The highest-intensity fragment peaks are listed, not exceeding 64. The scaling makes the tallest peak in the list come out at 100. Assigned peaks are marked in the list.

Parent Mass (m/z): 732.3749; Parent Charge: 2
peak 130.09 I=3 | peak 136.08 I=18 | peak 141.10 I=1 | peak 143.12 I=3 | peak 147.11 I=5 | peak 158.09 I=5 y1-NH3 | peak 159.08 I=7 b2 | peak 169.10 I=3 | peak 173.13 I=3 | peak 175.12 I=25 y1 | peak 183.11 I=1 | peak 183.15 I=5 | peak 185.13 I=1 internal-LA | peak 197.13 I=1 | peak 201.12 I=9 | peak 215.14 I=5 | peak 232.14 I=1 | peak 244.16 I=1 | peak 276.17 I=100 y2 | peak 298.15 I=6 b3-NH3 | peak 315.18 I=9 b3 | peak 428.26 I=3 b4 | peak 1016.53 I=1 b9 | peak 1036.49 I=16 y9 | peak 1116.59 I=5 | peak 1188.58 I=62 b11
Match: SARIPC(cam)FLAGDTR
Est. probability: 99%
Other possibilities: none close
Mass error: +0.1 ppm
Share of listed intensity explained: 78%
Bond coverage: 6 of 12
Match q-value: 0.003
Measured neutral mass: 1462.735 Da

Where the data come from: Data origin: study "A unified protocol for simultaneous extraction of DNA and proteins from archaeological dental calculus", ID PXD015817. The sample is from Homo sapiens. Recorded for this sample: material: archaeological dental calculus. Protease used: trypsin. The experiment used Q Exactive as its mass spectrometer.